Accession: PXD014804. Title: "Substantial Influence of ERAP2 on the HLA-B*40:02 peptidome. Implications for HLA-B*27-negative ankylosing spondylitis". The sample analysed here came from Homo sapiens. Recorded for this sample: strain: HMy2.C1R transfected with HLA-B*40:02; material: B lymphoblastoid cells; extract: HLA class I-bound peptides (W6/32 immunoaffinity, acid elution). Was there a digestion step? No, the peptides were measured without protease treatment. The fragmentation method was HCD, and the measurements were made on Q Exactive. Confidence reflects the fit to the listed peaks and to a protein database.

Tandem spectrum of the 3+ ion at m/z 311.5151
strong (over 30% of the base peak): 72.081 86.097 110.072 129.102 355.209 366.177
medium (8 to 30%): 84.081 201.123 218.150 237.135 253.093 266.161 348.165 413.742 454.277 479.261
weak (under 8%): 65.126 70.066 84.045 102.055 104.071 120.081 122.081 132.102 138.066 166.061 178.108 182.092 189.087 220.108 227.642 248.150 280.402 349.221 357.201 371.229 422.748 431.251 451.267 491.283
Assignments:
- 218.150: y2
- 355.209: y3
- 178.108: y3^2
- 454.277: y4
- 227.642: y4^2
- 253.093: b2
- 366.177: b3
- 479.261: b4
- 201.123: y2-NH3
- 348.165: b3-H2O
- 451.267: a4
- 237.135: internal VH
- 266.161: internal HK
- 72.081: immonium V
- 84.081: immonium K-NH3
- 86.097: immonium L/I
- 110.072: immonium H
Proposed sequence: HDLLVHKA
Assignment confidence: confident, 99%
PTMs: none
Calculated mass: 931.5240 Da
Explained intensity: 78%
Backbone bonds with an ion: 5 of 7
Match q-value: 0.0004
Species: Homo sapiens